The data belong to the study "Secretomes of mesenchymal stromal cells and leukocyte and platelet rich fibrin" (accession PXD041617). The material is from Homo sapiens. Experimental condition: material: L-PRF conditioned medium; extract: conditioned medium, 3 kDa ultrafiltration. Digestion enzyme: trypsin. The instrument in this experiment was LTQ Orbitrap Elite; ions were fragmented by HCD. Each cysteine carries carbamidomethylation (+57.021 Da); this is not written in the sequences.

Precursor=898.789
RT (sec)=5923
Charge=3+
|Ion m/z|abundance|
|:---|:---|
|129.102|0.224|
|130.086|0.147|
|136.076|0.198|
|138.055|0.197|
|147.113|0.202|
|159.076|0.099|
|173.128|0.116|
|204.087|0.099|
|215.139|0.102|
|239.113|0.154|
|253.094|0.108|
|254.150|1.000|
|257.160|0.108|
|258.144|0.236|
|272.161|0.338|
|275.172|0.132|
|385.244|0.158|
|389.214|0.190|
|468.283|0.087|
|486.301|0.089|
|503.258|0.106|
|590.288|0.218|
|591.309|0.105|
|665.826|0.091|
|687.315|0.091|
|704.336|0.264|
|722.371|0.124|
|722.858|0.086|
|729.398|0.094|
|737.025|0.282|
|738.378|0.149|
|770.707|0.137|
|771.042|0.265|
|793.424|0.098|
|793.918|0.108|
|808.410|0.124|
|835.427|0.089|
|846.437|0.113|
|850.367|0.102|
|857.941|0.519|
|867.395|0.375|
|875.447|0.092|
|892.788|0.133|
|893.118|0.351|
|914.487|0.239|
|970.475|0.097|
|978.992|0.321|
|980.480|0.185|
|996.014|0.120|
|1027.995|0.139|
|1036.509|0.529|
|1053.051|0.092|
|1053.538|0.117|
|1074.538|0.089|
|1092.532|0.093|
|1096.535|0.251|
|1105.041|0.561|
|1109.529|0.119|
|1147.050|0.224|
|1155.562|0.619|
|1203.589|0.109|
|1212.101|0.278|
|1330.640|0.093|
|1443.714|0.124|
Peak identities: 147.11 = y1 +K; 275.17 = y2 +Q; 389.21 = y3 +N; 503.26 = y4 +N; 590.29 = y5 +S; 704.34 = y6 +N; 867.40 = y7 +Y; 980.48 = y8 +I; 1109.53 = y9 +E; 835.43 = y13^2+; 978.99 = y16^2+ +SSI; 1036.51 = y17^2+ +D; 1105.04 = y18^2+ +H; 1155.56 = y19^2+ +T; 1212.10 = y20^2+ +L; 808.41 = y20^3+; 159.08 = b2 +AS; 272.16 = b3 +I; 385.24 = b4 +L; 738.38 = b7 +THD; 591.31 = b11^2+; 729.40 = b13^2+ +YL; 793.42 = b14^2+ +Q; 857.94 = b15^2+ +E; 914.49 = b16^2+ +I; 996.01 = b17^2+ +Y; 1053.05 = b18^2+ +N; 129.10 = y1-H2O; 130.09 = y1-NH3; 257.16 = y2-H2O; 258.14 = y2-NH3; 687.32 = y6-NH3; 850.37 = y7-NH3; 970.48 = y16-NH3^2+; 1028.00 = y17-NH3^2+; 1147.05 = y19-NH3^2+; 1203.59 = y20-NH3^2+; 254.15 = b3-H2O; 468.28 = b5-H2O; 892.79 = precursor-H2O^3+; 893.12 = precursor-NH3^3+; 215.14 = int LT; 239.11 = int TH; 253.09 = int HD; 136.08 = imm(Y)
Best hit: ASILTHDSSIRYLQEIYNSNNQK (99%)
Modifications: none; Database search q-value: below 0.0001; Protein: Fibrinogen gamma chain (FGG, P02679); Residues: 124-146; Taxon: Homo sapiens; Neutral mass: 2693.345 Da; Order not shown by the fragments: A1-S2, S8-I10, Y12-L13